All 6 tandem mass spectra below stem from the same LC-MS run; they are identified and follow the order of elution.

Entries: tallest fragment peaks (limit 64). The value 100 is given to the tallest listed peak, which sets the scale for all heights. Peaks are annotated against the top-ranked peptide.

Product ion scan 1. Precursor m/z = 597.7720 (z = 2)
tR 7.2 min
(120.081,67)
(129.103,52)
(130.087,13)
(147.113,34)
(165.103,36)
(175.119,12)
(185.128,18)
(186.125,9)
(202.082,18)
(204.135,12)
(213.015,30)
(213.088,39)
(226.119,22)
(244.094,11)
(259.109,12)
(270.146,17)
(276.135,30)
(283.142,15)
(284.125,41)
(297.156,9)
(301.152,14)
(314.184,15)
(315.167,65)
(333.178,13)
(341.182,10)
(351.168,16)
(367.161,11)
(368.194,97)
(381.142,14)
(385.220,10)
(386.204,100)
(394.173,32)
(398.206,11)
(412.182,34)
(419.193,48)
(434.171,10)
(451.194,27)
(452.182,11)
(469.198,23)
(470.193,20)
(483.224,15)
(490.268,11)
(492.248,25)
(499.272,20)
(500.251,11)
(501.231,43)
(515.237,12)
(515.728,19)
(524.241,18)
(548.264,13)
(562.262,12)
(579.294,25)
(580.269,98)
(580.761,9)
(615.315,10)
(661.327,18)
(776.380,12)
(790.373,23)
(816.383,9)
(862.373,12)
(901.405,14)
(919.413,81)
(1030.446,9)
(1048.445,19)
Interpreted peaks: y8 (919.413), Imm-F (120.081), y3-18 (315.167), y1-18 (129.103), y1 (147.113), b2 (276.135), b8-18(2+) (451.194), y7 (790.373), b9 (1048.445), y9-17(2+) (515.728), y9(2+) (524.241), y6 (661.327), y8-18 (901.405), y1-17 (130.087), y3 (333.178), b7 (862.373), b2-17 (259.109), y9-18(2+) (515.237), y9-17 (1030.446)
Assignment: FQEEGRDGEK
P(correct): 0.98
Next best: none in contention
Cleavages seen: 6 of 9

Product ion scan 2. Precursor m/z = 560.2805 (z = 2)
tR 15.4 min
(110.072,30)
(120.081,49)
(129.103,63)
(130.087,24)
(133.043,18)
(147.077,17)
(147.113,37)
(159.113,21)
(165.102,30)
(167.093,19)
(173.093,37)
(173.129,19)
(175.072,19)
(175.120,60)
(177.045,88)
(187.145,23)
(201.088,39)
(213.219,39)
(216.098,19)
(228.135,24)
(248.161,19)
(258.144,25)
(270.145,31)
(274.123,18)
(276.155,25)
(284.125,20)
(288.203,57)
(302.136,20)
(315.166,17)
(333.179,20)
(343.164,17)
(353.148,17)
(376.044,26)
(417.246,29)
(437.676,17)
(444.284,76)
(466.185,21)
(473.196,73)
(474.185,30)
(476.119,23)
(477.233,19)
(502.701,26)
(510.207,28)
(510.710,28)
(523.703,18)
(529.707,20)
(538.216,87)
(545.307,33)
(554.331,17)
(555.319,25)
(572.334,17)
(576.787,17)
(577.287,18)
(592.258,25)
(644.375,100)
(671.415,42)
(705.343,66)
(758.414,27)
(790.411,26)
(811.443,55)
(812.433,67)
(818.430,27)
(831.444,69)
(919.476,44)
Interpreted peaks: y6 (705.343), y1-18 (129.103), y8 (919.476), b2 (201.088), a2 (173.093), y1 (147.113), y7 (818.430), y2-18 (258.144), y2 (276.155), y5 (592.258), y1-17 (130.087), b3-18 (284.125), b3 (302.136), y4 (477.233)
Assignment: AETLLDNSEK
P(correct): 0.99
Next best: none in contention
Cleavages seen: 7 of 9

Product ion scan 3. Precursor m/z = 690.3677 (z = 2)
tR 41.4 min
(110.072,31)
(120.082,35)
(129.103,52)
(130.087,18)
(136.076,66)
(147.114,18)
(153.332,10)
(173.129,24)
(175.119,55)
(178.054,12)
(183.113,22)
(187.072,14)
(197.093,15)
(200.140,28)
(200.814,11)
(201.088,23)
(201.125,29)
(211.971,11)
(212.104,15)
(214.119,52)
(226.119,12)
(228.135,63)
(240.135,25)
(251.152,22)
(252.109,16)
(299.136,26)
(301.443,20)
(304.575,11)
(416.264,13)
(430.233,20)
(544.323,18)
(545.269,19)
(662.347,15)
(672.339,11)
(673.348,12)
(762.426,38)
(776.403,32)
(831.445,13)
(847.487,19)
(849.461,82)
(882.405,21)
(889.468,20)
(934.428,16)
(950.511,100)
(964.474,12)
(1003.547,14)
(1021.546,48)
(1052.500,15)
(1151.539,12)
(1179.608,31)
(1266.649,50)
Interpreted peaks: y8 (950.511), y7 (849.461), y1 (175.119), y12 (1266.649), y9 (1021.546), y6 (762.426), Imm-F (120.082), y11 (1179.608), b2 (201.125), b3-18 (240.135), a2 (173.129), b2-18 (183.113), b5 (430.233), y4 (544.323), y9-18 (1003.547), y3 (416.264), y7-18 (831.445), b10 (964.474)
Assignment: ISGTATSAFQQLR
P(correct): 0.99
Next best: none in contention
Cleavages seen: 9 of 12

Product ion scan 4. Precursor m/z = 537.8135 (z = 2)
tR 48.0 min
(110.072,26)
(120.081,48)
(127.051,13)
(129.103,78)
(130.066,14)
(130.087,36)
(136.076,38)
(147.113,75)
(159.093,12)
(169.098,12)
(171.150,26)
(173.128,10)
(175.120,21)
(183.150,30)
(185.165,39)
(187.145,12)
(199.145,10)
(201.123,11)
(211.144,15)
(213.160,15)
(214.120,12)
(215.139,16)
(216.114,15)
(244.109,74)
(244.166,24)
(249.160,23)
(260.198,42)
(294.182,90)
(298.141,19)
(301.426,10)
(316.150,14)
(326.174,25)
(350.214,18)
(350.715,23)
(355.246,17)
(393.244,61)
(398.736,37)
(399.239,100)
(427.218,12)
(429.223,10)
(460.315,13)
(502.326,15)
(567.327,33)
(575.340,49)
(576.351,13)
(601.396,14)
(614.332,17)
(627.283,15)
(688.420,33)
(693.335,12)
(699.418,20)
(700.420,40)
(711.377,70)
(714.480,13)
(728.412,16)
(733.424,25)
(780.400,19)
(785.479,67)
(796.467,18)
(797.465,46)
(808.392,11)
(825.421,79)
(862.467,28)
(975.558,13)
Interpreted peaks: y1-18 (129.103), y1 (147.113), y2 (260.198), y1-17 (130.087), y4 (502.326), y5 (601.396), y6 (714.480), y8 (975.558), b2 (214.120)
Assignment: VNM(+15.99)LVIELK
P(correct): 0.90
Next best: none in contention
Cleavages seen: 7 of 8

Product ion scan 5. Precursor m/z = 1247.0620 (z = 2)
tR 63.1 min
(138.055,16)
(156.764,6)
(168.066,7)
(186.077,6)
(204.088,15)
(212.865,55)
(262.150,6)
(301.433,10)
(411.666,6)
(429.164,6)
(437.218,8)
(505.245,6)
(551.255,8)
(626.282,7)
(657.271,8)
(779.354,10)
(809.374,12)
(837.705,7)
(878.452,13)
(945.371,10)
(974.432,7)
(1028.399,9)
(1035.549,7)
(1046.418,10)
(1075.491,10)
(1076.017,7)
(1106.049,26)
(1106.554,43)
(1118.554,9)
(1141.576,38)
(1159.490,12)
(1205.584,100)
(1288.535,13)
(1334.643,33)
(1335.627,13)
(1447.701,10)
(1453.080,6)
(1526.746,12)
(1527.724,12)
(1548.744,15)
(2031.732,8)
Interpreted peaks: y11 (1205.584), y11-64 (1141.576), y12 (1334.643), y14 (1548.744), b11 (1288.535), b10 (1159.490), y7 (809.374), b8 (945.371), y13 (1447.701), y19(2+) (1075.491), b9 (1046.418), b9-18 (1028.399), b6 (657.271), int DDPT (429.164), y2 (262.150)
Assignment: IDDPTDC(+57.02)QTLEPGLESIM(+15.99)AESR
P(correct): 0.90
Next best: none in contention
Cleavages seen: 8 of 21

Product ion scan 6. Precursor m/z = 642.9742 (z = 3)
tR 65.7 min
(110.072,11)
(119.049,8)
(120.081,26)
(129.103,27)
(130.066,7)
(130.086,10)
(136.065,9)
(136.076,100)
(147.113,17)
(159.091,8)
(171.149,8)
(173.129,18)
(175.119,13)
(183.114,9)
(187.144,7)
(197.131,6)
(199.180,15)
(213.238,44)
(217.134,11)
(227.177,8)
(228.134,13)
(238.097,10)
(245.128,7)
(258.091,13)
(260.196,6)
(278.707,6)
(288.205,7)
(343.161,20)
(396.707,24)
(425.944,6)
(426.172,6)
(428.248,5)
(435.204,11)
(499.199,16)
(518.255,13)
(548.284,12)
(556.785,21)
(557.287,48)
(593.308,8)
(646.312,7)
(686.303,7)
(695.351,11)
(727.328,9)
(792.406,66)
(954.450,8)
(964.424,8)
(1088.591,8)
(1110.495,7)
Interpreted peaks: Imm-Y (136.076), y6 (792.406), y1-18 (129.103), Imm-F (120.081), y6(2+) (396.707), b3 (343.161), y1 (147.113), b2 (228.134), int PC(+57.02) (258.091), y4 (548.284), int PF-28 (217.134), y3 (435.204), y5 (695.351), y1-17 (130.086), y12-18(2+) (727.328), int PF (245.128)
Assignment: LNDLPC(+57.02)SATYPFIC(+57.02)QK
P(correct): 0.90
Next best: none in contention
Cleavages seen: 7 of 15

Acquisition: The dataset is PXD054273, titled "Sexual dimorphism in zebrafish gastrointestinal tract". This sample is of Danio rerio origin. Experimental condition: material: gastrointestinal tract. Peptides were generated by digestion with trypsin. Spectra were acquired by HCD fragmentation; the instrument was Q Exactive HF.